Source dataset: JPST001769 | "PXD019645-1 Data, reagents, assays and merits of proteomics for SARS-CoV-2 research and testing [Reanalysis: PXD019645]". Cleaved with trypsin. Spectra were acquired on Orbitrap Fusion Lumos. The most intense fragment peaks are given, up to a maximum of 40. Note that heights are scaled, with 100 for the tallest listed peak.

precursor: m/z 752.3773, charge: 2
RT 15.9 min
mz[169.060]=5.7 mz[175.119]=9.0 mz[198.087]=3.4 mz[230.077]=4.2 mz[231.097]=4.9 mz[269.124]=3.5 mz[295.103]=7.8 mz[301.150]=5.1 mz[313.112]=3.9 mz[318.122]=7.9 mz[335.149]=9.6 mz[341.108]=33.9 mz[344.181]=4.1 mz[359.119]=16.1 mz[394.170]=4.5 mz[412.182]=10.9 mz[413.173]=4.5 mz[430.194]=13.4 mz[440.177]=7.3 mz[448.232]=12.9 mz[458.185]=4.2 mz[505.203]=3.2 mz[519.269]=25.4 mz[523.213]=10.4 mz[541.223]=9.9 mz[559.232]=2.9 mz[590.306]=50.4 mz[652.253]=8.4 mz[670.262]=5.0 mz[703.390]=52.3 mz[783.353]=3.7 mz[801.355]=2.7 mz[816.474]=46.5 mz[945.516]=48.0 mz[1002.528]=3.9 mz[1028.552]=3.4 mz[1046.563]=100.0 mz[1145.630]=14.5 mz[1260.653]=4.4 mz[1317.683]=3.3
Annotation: 175.119 (y1), 335.149 (y2), 448.232 (y3), 519.269 (y4), 590.306 (y5), 703.390 (y6), 816.474 (y7), 945.516 (y8), 1046.563 (y9), 1145.630 (y10), 1260.653 (y11), 1317.683 (y12), 359.119 (b4), 458.185 (b5), 559.232 (b6), 801.355 (b8), 318.122 (y2-NH3), 1028.552 (y9-H2O), 169.060 (b2-H2O), 341.108 (b4-H2O), 440.177 (b5-H2O), 541.223 (b6-H2O), 670.262 (b7-H2O), 783.353 (b8-H2O), 430.194 (a5), 230.077 (int. GGD), 231.097 (int. TE), 344.181 (int. TEL)
Sequences that fit:
1. EGGDVTELLAALC(+57.02)R, 99%
Modified residues: carbamidomethylation on C13
Matched intensity: 88%
Order taken from the database: E1-G2